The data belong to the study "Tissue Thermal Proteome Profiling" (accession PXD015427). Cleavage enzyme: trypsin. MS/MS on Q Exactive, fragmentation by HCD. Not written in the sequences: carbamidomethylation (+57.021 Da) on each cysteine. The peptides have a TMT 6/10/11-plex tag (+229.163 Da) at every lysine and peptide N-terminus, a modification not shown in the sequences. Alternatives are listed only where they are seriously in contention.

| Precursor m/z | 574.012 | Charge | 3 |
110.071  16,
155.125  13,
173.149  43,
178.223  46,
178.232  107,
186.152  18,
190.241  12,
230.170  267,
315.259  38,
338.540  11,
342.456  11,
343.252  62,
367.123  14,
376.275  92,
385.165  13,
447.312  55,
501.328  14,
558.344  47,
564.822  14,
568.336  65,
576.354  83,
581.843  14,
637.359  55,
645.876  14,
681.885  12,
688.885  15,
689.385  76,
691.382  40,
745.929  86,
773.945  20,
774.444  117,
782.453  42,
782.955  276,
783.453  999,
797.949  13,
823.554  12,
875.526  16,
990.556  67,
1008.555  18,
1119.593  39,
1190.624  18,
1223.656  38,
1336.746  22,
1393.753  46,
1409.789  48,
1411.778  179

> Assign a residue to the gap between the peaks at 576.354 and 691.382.
Measured gap 115.028 versus residue mass 115.027: a match to aspartate (D).

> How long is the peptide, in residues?
Peptide length = 9 residues.

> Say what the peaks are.
230.170	intact tag
315.259	a1
343.252	b1
376.275	y1
447.312	y2
558.344	b3
568.336	p-NH3³⁺
576.354	y3
581.843	y6²⁺
637.359	b7²⁺
645.876	y7²⁺
689.385	y8²⁺
691.382	y4

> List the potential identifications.
LSQNKDEAK
Match confidence: almost certain, 99%

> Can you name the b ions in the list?
b1, b3 and b7.

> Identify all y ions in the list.
y1, y2, y3, y4, y6, y7 and y8.

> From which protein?
Poly [ADP-ribose] polymerase 1 (Parp1, P27008), residues 402 to 410.